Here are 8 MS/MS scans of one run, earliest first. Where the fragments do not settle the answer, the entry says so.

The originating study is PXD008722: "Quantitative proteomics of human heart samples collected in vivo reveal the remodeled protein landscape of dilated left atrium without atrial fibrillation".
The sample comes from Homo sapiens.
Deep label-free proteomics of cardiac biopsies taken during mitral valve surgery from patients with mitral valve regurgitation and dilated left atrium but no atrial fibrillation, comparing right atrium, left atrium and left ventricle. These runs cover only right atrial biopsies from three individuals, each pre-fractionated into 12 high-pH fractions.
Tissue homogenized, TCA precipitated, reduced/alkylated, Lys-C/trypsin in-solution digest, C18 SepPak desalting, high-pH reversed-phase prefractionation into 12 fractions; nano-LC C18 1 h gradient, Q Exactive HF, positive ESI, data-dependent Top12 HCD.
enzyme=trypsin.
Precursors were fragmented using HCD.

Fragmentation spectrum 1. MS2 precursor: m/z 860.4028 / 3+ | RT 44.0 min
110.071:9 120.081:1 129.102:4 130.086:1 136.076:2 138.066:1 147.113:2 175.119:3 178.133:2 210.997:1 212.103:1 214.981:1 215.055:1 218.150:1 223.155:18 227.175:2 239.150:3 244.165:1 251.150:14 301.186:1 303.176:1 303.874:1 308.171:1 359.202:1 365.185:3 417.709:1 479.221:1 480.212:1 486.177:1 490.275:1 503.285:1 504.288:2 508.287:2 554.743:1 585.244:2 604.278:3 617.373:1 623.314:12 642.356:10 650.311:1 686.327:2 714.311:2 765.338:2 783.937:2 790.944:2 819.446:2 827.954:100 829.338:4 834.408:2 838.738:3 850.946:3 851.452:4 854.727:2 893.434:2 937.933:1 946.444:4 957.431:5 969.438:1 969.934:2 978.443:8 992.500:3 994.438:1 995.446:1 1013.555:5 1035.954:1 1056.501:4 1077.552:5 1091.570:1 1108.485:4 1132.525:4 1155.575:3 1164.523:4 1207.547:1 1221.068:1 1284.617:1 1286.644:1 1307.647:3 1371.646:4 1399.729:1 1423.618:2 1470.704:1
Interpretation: HIGSIDPNC[Carbamidomethyl]NVSEVVKDAYDM[Oxidation]AK picked at isotope +1
Match confidence: firm, 99%
Peak assignments:
| m/z | ion |
|---|---|
| 110.071 | H immonium |
| 129.102 | y1-H2O |
| 130.086 | y1-NH3 |
| 136.076 | Y immonium |
| 147.113 | y1 |
| 218.150 | y2 |
| 223.155 | a2 |
| 251.150 | b2 |
| 301.186 | y3-CH4SO |
| 308.171 | b3 |
| 365.185 | y3 |
| 417.709 | b8++ |
| 479.221 | y8++ |
| 480.212 | y4 |
| 486.177 | internal PNC[Carbamidomethyl]N |
| 490.275 | b5-H2O |
| 508.287 | b5 |
| 554.743 | b10++ |
| 585.244 | internal PNC[Carbamidomethyl]NV |
| 604.278 | b11++ |
| 623.314 | b6 |
| 650.311 | y6-CH4SO |
| 686.327 | y12++ |
| 714.311 | y6 |
| 765.338 | y7-CH4SO |
| 829.338 | y7 |
| 834.408 | b8 |
| 838.738 | prec-CH4SO+++ |
| 893.434 | y8-CH4SO |
| 946.444 | y17-CH4SO++ |
| 957.431 | y8 |
| 969.438 | y17-H2O++ |
| 969.934 | y17-NH3++ |
| 978.443 | y17++ |
| 992.500 | y9-CH4SO |
| 994.438 | b9 |
| 995.446 | b9 iso1 |
| 1035.954 | y18++ |
| 1056.501 | y9 |
| 1091.570 | y10-CH4SO |
| 1108.485 | b10 |
| 1132.525 | y21-CH4SO++ |
| 1155.575 | y10 |
| 1164.523 | y21++ |
| 1207.547 | b11 |
| 1221.068 | y22++ |
| 1284.617 | y11 |
| 1307.647 | y12-CH4SO |
| 1371.646 | y12 |
| 1423.618 | b13 |
| 1470.704 | y13 |

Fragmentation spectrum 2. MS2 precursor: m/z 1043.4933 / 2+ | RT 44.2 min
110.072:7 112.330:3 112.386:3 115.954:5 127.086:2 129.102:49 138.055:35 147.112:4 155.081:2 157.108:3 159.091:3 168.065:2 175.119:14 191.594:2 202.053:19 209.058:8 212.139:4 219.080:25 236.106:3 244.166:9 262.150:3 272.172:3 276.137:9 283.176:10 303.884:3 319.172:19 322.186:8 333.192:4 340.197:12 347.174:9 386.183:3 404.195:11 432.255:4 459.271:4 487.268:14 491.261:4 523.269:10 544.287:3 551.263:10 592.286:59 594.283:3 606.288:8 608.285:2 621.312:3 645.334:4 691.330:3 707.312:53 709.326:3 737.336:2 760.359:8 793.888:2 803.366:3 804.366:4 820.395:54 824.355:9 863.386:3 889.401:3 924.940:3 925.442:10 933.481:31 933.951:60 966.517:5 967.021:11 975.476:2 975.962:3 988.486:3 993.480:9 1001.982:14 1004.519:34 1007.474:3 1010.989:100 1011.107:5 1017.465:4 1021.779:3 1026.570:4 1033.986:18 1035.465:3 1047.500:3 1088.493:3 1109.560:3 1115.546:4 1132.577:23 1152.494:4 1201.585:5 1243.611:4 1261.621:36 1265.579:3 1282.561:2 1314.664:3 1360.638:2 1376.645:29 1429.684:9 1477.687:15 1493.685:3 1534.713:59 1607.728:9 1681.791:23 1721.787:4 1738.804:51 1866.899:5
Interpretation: AM[Oxidation]KGFGTDEQAIIDC[Carbamidomethyl]LGSR picked at isotope +1
Match confidence: firm, 99%
Peak assignments:
| m/z | ion |
|---|---|
| 155.081 | b2-CH4SO |
| 157.108 | y1-H2O |
| 175.119 | y1 |
| 219.080 | b2 |
| 262.150 | y2 |
| 276.137 | internal M[Oxidation]K |
| 283.176 | b3-CH4SO |
| 319.172 | y3 |
| 333.192 | internal KGF |
| 340.197 | b4-CH4SO |
| 347.174 | b3 |
| 386.183 | b4-H2O |
| 404.195 | b4 |
| 432.255 | y4 |
| 487.268 | b5-CH4SO |
| 523.269 | a5 |
| 544.287 | b6-CH4SO |
| 551.263 | b5 |
| 592.286 | y5 |
| 608.285 | b6 |
| 645.334 | b7-CH4SO |
| 707.312 | y6 |
| 709.326 | b7 |
| 760.359 | b8-CH4SO |
| 803.366 | y7-NH3 |
| 804.366 | y7-NH3 iso1 |
| 820.395 | y7 |
| 824.355 | b8 |
| 889.401 | b9-CH4SO |
| 924.940 | y17-H2O++ |
| 925.442 | y17-NH3++ |
| 933.481 | y8 |
| 933.951 | y17++ |
| 975.476 | y18-CH4SO++ |
| 1004.519 | y9 |
| 1007.474 | y18++ |
| 1010.989 | prec-CH4SO++ |
| 1017.465 | b10-CH4SO |
| 1033.986 | prec-H2O++ |
| 1088.493 | b11-CH4SO |
| 1115.546 | y10-NH3 |
| 1132.577 | y10 |
| 1152.494 | b11 |
| 1201.585 | b12-CH4SO |
| 1243.611 | y11-H2O |
| 1261.621 | y11 |
| 1265.579 | b12 |
| 1314.664 | b13-CH4SO |
| 1376.645 | y12 |
| 1429.684 | b14-CH4SO |
| 1477.687 | y13 |
| 1493.685 | b14 |
| 1534.713 | y14 |
| 1681.791 | y15 |
| 1721.787 | y16-NH3 |
| 1738.804 | y16 |
| 1866.899 | y17 |

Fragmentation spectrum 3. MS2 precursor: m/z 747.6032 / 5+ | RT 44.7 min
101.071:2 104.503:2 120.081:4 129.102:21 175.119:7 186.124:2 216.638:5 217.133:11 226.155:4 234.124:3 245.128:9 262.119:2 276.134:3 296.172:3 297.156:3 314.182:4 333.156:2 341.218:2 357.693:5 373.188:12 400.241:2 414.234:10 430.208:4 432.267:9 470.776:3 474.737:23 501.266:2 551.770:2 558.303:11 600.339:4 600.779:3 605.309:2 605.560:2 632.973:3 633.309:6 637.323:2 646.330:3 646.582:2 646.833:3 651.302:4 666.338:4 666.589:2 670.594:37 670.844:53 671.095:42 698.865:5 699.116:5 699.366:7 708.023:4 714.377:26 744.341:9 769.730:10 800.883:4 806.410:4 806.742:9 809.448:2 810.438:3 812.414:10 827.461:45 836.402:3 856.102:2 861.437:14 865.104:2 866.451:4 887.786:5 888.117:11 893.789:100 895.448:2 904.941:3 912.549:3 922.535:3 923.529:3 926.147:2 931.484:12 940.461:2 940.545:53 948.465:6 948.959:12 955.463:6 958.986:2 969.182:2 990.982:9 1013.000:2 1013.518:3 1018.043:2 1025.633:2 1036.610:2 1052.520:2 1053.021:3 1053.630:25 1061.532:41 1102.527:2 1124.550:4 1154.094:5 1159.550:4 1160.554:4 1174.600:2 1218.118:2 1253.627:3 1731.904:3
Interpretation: KVGDTVNLLIPFQGKPKPQAIWTHDGC[Carbamidomethyl]ALDTRR picked at isotope +2
Match confidence: firm, 99%
Peak assignments:
| m/z | ion |
|---|---|
| 101.071 | Q immonium |
| 120.081 | F immonium |
| 175.119 | y1 |
| 186.124 | internal GK |
| 216.638 | y3++ |
| 217.133 | internal PF-CO |
| 226.155 | internal KP |
| 245.128 | internal PF |
| 276.134 | internal FQ |
| 297.156 | internal PQA |
| 314.182 | internal QGK |
| 333.156 | internal FQG |
| 341.218 | internal NLL |
| 357.693 | b7++ |
| 373.188 | internal PFQ |
| 414.234 | b8++ |
| 430.208 | internal PFQG |
| 432.267 | y3 |
| 470.776 | b9++ |
| 474.737 | y8++ |
| 501.266 | b5 |
| 558.303 | internal PFQGK |
| 600.339 | b6 |
| 600.779 | y10++ |
| 632.973 | y16+++ |
| 633.309 | y16+++ iso1 |
| 651.302 | y11++ |
| 708.023 | y18+++ |
| 714.377 | b7 |
| 744.341 | y12++ |
| 769.730 | y20+++ |
| 800.883 | y13++ |
| 809.448 | b8-H2O |
| 810.438 | b8-NH3 |
| 812.414 | y21+++ |
| 827.461 | b8 |
| 836.402 | y14++ |
| 861.437 | y22+++ |
| 893.789 | y23+++ |
| 912.549 | a9 |
| 922.535 | b9-H2O |
| 931.484 | y24+++ |
| 940.545 | b9 |
| 948.465 | y8 |
| 948.959 | y16++ |
| 969.182 | y25+++ |
| 1013.000 | y17++ |
| 1025.633 | a10 |
| 1036.610 | b10-NH3 |
| 1052.520 | y18-H2O++ |
| 1053.021 | y18-NH3++ |
| 1053.630 | b10 |
| 1061.532 | y18++ |
| 1154.094 | y20++ |
| 1218.118 | y21++ |

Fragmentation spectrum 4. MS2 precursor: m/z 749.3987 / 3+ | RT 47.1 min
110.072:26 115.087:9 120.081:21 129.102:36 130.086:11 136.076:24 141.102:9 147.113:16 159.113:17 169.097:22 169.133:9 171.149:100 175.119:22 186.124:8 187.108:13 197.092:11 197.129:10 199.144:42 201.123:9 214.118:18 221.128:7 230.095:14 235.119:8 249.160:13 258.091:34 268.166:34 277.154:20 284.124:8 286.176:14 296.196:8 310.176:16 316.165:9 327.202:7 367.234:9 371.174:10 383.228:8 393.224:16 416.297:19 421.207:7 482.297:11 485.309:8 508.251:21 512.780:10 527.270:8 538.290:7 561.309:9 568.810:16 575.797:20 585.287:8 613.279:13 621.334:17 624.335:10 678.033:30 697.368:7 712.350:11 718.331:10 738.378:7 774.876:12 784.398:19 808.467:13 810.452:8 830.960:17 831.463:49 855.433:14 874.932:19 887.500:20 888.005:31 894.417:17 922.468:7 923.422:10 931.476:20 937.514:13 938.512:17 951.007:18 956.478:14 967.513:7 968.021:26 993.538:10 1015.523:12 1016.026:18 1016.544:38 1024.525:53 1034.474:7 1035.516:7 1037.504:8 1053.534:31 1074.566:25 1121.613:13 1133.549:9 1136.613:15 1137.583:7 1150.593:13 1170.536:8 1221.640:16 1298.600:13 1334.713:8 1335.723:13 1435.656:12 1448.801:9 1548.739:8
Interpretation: VVSVLTVVHQDW[Dioxidation]LNGKEYK
Match confidence: fair, 80%
Other contenders: anything else [speculative, 20%]
Peak assignments:
| m/z | ion |
|---|---|
| 110.072 | H immonium |
| 129.102 | y1-H2O |
| 130.086 | y1-NH3 |
| 136.076 | Y immonium |
| 147.113 | y1 |
| 171.149 | a2 |
| 199.144 | b2 |
| 268.166 | b3-H2O |
| 286.176 | b3 |
| 310.176 | y2 |
| 367.234 | b4-H2O |
| 421.207 | y3-H2O |
| 624.335 | y5 |
| 738.378 | y6 |
| 774.876 | y12++ |
| 874.932 | y14++ |
| 922.468 | y15-H2O++ |
| 931.476 | y15++ |
| 1015.523 | y17-H2O++ |
| 1016.026 | y17-H2O++ iso1 |
| 1024.525 | y17++ |
| 1548.739 | y12 |

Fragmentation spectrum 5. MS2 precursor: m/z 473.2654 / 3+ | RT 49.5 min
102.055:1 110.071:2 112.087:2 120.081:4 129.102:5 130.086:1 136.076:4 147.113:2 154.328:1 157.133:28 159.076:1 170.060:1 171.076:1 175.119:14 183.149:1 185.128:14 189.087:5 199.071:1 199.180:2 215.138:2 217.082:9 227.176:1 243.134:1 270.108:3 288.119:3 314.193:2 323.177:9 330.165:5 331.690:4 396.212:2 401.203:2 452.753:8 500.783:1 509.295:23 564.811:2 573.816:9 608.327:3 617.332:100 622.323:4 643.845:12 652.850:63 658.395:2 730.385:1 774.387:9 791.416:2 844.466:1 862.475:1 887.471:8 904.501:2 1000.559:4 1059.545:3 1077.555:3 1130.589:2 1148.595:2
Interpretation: LASELLEW[Dioxidation]IRR
Match confidence: good, 85%
Other contenders: anything else [speculative, 15%]
Peak assignments:
| m/z | ion |
|---|---|
| 102.055 | E immonium |
| 112.087 | R-NH3 immonium |
| 157.133 | a2 |
| 159.076 | internal AS |
| 175.119 | y1 |
| 185.128 | b2 |
| 189.087 | internal SE-CO |
| 199.071 | internal SE-H2O |
| 199.180 | internal LL-CO |
| 215.138 | internal EL-CO |
| 217.082 | internal SE |
| 227.176 | internal LL |
| 243.134 | internal EL |
| 270.108 | internal ASE-H2O |
| 288.119 | internal ASE |
| 314.193 | y2-NH3 |
| 323.177 | y4-NH3++ |
| 330.165 | internal SEL |
| 331.690 | y4++ |
| 396.212 | y5++ |
| 401.203 | b4 |
| 452.753 | y6++ |
| 500.783 | y7-NH3++ |
| 509.295 | y7++ |
| 564.811 | y8-H2O++ |
| 573.816 | y8++ |
| 608.327 | y9-H2O++ |
| 617.332 | y9++ |
| 643.845 | y10-H2O++ |
| 652.850 | y10++ |
| 774.387 | y5-NH3 |
| 791.416 | y5 |
| 887.471 | y6-NH3 |
| 904.501 | y6 |
| 1000.559 | y7-NH3 |

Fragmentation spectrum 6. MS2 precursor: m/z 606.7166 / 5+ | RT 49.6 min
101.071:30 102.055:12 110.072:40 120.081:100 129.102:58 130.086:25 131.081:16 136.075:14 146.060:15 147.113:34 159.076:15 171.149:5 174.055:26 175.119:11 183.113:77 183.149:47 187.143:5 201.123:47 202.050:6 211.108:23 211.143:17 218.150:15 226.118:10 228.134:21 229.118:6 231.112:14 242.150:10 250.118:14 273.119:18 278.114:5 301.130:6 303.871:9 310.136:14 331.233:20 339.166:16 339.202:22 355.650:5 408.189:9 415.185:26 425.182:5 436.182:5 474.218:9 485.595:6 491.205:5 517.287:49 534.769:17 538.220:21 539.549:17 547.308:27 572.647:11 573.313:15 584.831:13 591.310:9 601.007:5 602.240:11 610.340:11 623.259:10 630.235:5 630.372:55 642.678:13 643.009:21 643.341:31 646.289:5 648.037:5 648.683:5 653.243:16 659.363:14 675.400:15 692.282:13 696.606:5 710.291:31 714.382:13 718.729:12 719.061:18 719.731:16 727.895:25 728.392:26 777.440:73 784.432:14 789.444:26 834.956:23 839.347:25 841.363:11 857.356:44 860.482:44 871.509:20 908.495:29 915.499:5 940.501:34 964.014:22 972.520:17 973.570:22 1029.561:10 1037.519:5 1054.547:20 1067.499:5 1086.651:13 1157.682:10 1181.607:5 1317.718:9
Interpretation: EVQM[Oxidation]HSFPLQFTLHC[Carbamidomethyl]ALLANKTDLAK picked at isotope +1
Match confidence: good, 95%
Peak assignments:
| m/z | ion |
|---|---|
| 101.071 | Q immonium |
| 102.055 | a1 |
| 110.072 | H immonium |
| 120.081 | F immonium |
| 129.102 | y1-H2O |
| 130.086 | y1-NH3 |
| 147.113 | y1 |
| 201.123 | a2 |
| 211.108 | b2-H2O |
| 218.150 | y2 |
| 229.118 | b2 |
| 331.233 | y3 |
| 339.166 | b3-H2O |
| 339.202 | internal PLQ |
| 355.650 | b6-H2O++ |
| 485.595 | y13+++ |
| 547.308 | y5 |
| 623.259 | b5-H2O |
| 648.683 | y17+++ |
| 659.363 | y12++ |
| 675.400 | y6 |
| 710.291 | b6-H2O |
| 718.729 | y19+++ |
| 719.061 | y19+++ iso1 |
| 727.895 | y13++ |
| 728.392 | y13++ iso1 |
| 784.432 | y14++ |
| 789.444 | y7 |
| 834.956 | y15++ |
| 857.356 | b7-H2O |
| 860.482 | y8 |
| 908.495 | y16++ |
| 964.014 | y17-NH3++ |
| 972.520 | y17++ |
| 973.570 | y9 |
| 1067.499 | b9-H2O |
| 1086.651 | y10 |
| 1157.682 | y11 |
| 1317.718 | y12 |

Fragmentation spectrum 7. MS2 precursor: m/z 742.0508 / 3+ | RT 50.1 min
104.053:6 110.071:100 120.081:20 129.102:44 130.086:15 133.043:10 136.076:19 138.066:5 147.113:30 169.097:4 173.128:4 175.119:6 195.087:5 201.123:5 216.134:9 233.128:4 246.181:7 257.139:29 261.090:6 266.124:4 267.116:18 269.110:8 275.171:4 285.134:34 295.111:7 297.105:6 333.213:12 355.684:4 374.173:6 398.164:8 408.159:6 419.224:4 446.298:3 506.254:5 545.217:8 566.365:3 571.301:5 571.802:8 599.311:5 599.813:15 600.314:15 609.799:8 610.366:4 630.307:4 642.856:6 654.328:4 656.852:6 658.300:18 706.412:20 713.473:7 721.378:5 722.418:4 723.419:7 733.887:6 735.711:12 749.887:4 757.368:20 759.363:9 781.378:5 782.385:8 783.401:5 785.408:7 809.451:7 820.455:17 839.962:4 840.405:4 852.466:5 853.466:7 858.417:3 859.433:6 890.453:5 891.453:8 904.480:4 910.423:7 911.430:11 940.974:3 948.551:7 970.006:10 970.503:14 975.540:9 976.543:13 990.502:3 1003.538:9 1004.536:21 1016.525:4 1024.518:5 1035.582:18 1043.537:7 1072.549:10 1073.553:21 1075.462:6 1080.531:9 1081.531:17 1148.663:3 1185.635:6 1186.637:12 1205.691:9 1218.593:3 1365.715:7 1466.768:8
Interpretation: HFMELVTC[Carbamidomethyl]GLSKNPYLSVK picked at isotope +1
Match confidence: firm, 99%
Peak assignments:
| m/z | ion |
|---|---|
| 104.053 | M immonium |
| 110.071 | H immonium |
| 120.081 | F immonium |
| 129.102 | y1-H2O |
| 130.086 | y1-NH3 |
| 133.043 | C(cam) immonium |
| 136.076 | Y immonium |
| 147.113 | y1 |
| 173.128 | internal VT-CO |
| 201.123 | internal VT |
| 216.134 | internal SK |
| 246.181 | y2 |
| 257.139 | a2 |
| 261.090 | internal ME |
| 285.134 | b2 |
| 333.213 | y3 |
| 374.173 | internal MEL |
| 398.164 | b3-H2O |
| 408.159 | internal FME |
| 446.298 | y4 |
| 545.217 | b4 |
| 630.307 | a5 |
| 658.300 | b5 |
| 706.412 | y6 |
| 733.887 | y13++ |
| 735.711 | prec-H2O+++ |
| 757.368 | b6 |
| 759.363 | b13++ |
| 820.455 | y7 |
| 839.962 | y15++ |
| 840.405 | b7-H2O |
| 858.417 | b7 |
| 904.480 | y16++ |
| 948.551 | y8 |
| 970.006 | y17++ |
| 970.503 | y17++ iso1 |
| 1035.582 | y9 |
| 1043.537 | y18++ |
| 1075.462 | b9 |
| 1148.663 | y10 |
| 1205.691 | y11 |
| 1365.715 | y12 |
| 1466.768 | y13 |

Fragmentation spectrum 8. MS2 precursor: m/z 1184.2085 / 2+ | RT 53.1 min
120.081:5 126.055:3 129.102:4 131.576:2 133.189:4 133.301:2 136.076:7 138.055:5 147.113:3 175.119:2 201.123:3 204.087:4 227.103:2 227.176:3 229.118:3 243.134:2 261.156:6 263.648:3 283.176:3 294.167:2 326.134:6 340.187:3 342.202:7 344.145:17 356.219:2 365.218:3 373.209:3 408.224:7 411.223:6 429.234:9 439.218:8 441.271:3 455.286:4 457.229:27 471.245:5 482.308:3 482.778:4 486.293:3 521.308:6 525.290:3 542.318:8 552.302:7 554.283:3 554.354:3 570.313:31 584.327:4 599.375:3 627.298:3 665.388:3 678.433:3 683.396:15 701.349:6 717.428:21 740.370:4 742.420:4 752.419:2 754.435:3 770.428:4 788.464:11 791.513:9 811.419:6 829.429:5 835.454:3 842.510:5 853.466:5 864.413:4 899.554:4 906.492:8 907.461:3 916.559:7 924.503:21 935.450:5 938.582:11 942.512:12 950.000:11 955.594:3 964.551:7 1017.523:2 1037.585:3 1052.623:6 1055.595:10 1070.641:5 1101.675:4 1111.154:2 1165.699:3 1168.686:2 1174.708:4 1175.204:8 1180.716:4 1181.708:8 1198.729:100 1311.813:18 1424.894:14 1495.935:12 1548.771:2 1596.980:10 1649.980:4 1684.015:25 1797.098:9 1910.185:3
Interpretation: EVDILISTALIPGKKAPVLFNK picked at isotope +1
Match confidence: firm, 99%
Peak assignments:
| m/z | ion |
|---|---|
| 120.081 | F immonium |
| 129.102 | y1-H2O |
| 147.113 | y1 |
| 201.123 | a2 |
| 227.176 | internal IL |
| 229.118 | b2 |
| 261.156 | y2 |
| 283.176 | internal PGK |
| 326.134 | b3-H2O |
| 342.202 | internal DIL |
| 344.145 | b3 |
| 373.209 | internal ISTA |
| 408.224 | y3 |
| 429.234 | a4 |
| 439.218 | b4-H2O |
| 441.271 | internal VDIL |
| 455.286 | internal DILI |
| 457.229 | b4 |
| 482.308 | internal PGKKA |
| 521.308 | y4 |
| 542.318 | a5 |
| 552.302 | b5-H2O |
| 570.313 | b5 |
| 665.388 | b6-H2O |
| 683.396 | b6 |
| 717.428 | y6 |
| 752.419 | b7-H2O |
| 770.428 | b7 |
| 788.464 | y7 |
| 842.510 | y16++ |
| 853.466 | b8-H2O |
| 916.559 | y8 |
| 924.503 | b9-H2O |
| 942.512 | b9 |
| 955.594 | y18++ |
| 1037.585 | b10-H2O |
| 1055.595 | b10 |
| 1101.675 | y10 |
| 1168.686 | b11 |
| 1174.708 | prec-H2O++ |
| 1175.204 | prec-H2O++ iso1 |
| 1181.708 | y11-NH3 |
| 1198.729 | y11 |
| 1311.813 | y12 |
| 1424.894 | y13 |
| 1495.935 | y14 |
| 1596.980 | y15 |
| 1649.980 | b16 |
| 1684.015 | y16 |
| 1797.098 | y17 |
| 1910.185 | y18 |